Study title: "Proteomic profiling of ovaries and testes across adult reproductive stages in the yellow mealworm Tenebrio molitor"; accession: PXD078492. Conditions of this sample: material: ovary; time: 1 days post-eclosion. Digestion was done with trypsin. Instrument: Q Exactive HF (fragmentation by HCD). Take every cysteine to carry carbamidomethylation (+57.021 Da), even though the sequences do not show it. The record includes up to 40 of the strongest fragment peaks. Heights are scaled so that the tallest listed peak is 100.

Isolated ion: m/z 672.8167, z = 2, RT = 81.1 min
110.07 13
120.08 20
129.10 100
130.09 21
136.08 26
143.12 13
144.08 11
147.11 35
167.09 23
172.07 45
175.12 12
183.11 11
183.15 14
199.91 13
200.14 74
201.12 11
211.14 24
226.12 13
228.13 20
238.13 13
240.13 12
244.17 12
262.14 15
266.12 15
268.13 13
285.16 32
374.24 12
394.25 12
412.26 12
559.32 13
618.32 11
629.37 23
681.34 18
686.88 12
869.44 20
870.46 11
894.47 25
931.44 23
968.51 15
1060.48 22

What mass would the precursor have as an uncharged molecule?
Evaluating 2 × (m/z − 1.00728) gives 1343.619 Da.

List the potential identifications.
{"NGLESYCFNIK": "99%"}

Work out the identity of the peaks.
  120.08 imm(F)
  129.10 y1-H2O
  130.09 y1-NH3
  136.08 imm(Y)
  144.08 a2
  147.11 y1
  172.07 b2
  268.13 b3-NH3
  285.16 b3
  374.24 y3
  681.34 y5
  931.44 y7
  1060.48 y8

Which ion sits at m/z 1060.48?
m/z 1060.48: y8, the last 8 residues (ESYCFNIK), charge 1+.

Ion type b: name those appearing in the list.
b2 and b3.

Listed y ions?
y1, y3, y5, y7 and y8.